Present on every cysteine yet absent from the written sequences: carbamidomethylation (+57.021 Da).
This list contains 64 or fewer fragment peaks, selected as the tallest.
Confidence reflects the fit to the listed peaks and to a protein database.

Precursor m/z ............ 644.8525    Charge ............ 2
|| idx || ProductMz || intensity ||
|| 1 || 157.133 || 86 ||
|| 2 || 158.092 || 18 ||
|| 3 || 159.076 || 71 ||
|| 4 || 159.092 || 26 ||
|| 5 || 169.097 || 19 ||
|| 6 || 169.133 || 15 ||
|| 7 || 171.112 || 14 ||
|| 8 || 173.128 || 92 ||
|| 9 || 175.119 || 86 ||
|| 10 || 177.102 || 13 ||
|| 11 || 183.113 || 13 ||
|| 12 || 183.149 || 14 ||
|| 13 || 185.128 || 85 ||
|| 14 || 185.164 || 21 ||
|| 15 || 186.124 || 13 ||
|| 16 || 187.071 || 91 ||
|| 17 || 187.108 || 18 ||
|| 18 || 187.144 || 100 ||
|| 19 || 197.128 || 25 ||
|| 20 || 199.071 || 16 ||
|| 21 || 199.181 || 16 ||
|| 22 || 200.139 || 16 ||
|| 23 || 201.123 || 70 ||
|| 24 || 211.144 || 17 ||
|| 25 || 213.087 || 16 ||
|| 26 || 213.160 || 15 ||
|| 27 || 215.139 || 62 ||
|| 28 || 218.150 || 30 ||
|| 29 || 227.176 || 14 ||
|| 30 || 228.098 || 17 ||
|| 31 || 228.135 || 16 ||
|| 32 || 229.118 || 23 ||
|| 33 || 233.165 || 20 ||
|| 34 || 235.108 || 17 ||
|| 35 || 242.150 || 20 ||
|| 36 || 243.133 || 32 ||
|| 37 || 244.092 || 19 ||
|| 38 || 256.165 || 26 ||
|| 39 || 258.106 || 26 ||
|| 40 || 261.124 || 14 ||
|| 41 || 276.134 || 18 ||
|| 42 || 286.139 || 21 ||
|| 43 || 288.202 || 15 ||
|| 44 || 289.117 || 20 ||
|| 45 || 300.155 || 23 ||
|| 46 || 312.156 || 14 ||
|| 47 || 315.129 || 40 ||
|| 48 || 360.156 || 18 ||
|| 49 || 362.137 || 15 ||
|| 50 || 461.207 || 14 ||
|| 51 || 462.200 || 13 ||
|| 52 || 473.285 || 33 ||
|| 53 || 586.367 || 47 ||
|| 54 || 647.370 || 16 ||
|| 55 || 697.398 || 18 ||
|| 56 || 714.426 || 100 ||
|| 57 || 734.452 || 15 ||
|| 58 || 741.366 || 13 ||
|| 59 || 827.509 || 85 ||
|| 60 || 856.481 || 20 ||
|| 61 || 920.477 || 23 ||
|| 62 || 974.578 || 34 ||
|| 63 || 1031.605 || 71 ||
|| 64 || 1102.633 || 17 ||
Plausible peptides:
* DAAGFIQLNALR, probability 99%
Monoisotopic mass: 1287.6935 Da
Mass error: -2.4 ppm
Backbone bonds with an ion: 9 of 11
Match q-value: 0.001
Measured neutral mass: 1287.690 Da
Identified fragments:
158.092 → y1-NH3
159.076 → a2
175.119 → y1
187.071 → b2
258.106 → b3
276.134 → int. AGF
288.202 → y2
315.129 → b4
462.200 → b5
473.285 → y4
586.367 → y5
697.398 → y6-NH3
714.426 → y6
827.509 → y7
974.578 → y8
1031.605 → y9
1102.633 → y10

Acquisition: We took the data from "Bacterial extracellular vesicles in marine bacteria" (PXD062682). Experimental condition: organism: marine metagenome; setting: surface seawater, about 6 m depth, South Pacific Ocean. The protease used was trypsin. Instrument: Q Exactive HF (fragmentation by HCD).